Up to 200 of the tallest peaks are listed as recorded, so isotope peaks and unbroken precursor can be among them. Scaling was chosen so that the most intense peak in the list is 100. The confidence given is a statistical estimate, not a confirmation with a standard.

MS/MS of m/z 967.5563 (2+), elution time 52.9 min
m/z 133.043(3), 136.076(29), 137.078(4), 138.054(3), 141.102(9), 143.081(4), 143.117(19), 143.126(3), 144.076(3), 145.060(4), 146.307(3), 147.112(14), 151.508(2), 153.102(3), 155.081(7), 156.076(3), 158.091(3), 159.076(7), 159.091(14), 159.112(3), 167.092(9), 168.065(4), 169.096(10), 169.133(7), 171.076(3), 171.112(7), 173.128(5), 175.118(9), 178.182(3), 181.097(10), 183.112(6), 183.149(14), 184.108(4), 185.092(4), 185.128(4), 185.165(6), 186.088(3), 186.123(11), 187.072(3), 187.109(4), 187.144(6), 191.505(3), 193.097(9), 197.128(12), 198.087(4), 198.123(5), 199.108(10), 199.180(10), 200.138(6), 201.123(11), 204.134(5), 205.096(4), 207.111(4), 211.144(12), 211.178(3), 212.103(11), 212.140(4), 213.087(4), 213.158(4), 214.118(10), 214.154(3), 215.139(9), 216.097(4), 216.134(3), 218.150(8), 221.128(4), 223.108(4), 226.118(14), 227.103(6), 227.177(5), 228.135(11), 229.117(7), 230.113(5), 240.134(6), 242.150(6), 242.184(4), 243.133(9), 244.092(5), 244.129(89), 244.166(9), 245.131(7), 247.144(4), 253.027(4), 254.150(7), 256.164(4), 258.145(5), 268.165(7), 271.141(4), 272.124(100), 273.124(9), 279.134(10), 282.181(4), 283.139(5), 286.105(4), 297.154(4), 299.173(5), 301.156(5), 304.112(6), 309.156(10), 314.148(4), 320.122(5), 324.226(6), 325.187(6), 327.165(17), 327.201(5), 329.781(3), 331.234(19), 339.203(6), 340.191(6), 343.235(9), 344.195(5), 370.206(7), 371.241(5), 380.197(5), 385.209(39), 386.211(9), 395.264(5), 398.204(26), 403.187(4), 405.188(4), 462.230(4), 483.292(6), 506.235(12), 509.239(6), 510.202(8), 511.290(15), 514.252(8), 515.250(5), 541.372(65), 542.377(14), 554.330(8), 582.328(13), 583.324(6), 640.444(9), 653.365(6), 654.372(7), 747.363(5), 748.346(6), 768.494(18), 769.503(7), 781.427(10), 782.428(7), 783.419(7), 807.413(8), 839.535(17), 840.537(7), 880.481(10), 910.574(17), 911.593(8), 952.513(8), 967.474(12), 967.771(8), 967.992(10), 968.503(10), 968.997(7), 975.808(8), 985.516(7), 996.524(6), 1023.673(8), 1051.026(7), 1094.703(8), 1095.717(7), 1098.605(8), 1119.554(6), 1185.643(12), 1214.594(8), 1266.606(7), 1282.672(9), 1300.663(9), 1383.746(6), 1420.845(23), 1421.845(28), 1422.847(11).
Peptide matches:
- [Carbamidomethyl]-DVLEPTQALAAGAVPILAK (confidence 75%)
- none of these (confidence 25%)
Observed mass: 1933.098 Da
Assignments:
mz,ion
272.124,b2
244.129,a2
541.372,y5
385.209,b3
1421.845,y15 13C
398.204,int PTQA
1420.845,y15
331.234,y3
768.494,y8
839.535,y9
327.165,int PTQ
910.574,y10
511.290,int PTQAL
147.112,y1
542.377,y5 13C
582.328,int PTQALA
1422.847,y15 13C2
201.123,y2-NH3
228.135,int GAV
309.156,int PTQ-H2O
273.124,b2 13C
640.444,y6
386.211,b3 13C
514.252,b4
1023.673,y11
1094.703,y12
218.150,y2
245.131,a2 13C
769.503,y8 13C
840.537,y9 13C
268.165,int AVP
324.226,int PIL
325.187,int GAVP
200.138,y2-H2O
299.173,int AGAV
395.264,int PILA
327.201,int ALAA
271.141,int AAGA
256.164,int ALA
145.060,a1

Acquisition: The sample: material: lung. Protein cleavage by trypsin. Tandem mass spectra were obtained by HCD.